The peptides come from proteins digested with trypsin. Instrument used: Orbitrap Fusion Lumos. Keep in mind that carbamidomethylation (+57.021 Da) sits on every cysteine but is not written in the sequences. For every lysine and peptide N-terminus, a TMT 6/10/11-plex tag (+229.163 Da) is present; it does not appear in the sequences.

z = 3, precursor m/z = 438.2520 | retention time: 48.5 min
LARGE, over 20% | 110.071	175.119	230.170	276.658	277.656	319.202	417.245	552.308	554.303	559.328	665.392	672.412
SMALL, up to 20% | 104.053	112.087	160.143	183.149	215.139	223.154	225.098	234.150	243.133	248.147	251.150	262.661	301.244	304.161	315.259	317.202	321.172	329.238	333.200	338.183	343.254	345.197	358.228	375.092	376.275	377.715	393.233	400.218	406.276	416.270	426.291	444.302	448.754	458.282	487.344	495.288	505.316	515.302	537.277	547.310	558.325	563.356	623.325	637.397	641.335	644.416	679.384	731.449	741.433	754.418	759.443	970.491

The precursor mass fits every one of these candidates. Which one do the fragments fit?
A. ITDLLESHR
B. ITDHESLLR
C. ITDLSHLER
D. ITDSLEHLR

Result: C, ITDLSHLER. b and y ions with a match: 10 for A, 7 for B, 16 for C and 10 for D.

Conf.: 99%
Peaks accounted for:
110.07  Imm-H
112.09  Imm-R-NH3
175.12  y1
215.14  int LE-CO
223.15  int HL-CO
225.10  int SH
230.17  cleaved tag
243.13  int LE
251.15  int HL
277.66  y4²⁺
304.16  y2
315.26  a1
321.17  y5²⁺
338.18  int LSH
343.25  b1
377.72  y6²⁺
400.22  y3-NH3
417.25  y3
426.29  b2-H2O
444.30  b2
448.75  b6²⁺
537.28  y4-NH3
554.30  y4
559.33  b3
623.33  y5-H2O
641.34  y5
644.42  a4
672.41  b4
731.45  a5
741.43  b5-H2O
754.42  y6
759.44  b5
970.49  y8